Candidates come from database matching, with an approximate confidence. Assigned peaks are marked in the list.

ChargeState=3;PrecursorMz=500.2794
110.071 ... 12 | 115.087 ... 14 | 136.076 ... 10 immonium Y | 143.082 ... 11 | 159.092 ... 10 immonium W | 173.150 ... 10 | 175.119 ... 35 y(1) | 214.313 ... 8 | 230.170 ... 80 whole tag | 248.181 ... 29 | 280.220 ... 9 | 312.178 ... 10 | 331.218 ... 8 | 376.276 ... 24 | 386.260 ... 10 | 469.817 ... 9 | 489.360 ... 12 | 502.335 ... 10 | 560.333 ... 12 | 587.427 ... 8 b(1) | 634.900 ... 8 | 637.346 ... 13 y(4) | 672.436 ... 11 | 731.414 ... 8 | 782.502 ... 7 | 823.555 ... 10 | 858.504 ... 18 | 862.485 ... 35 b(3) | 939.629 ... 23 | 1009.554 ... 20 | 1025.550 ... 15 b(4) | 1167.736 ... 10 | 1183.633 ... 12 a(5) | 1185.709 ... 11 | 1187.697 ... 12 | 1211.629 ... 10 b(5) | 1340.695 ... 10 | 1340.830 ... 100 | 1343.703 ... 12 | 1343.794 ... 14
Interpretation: (tmt)-K(tmt)C(cam)DYWIR
Match confidence: 98%
Modifications: a TMT 6/10/11-plex tag on the N-terminus, a TMT 6/10/11-plex tag on K1 and carbamidomethylation on C2
Theoretical neutral mass: 1497.8168 Da
Share of listed intensity explained: 33%
Cleavages seen: 5 of 6
From protein: Neutrophil gelatinase-associated lipocalin (LCN2, P80188)
Residues: 95-101
Precursor neutral mass: 1497.816 Da
Order not fixed by the main ion series: C2-D3

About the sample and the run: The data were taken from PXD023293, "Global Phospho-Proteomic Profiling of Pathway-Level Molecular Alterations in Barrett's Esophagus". organism=Homo sapiens. Conditions of this sample: material: esophageal biopsy; multiplexed: Barrett's esophagus, paired adjacent normal and non-Barrett's control biopsies. Proteins were subjected to digestion with trypsin. Measurements were performed with Q Exactive HF-X as the instrument. These are deconvoluted peaks, so an ion of higher charge, the precursor included, can appear at its 1+ m/z.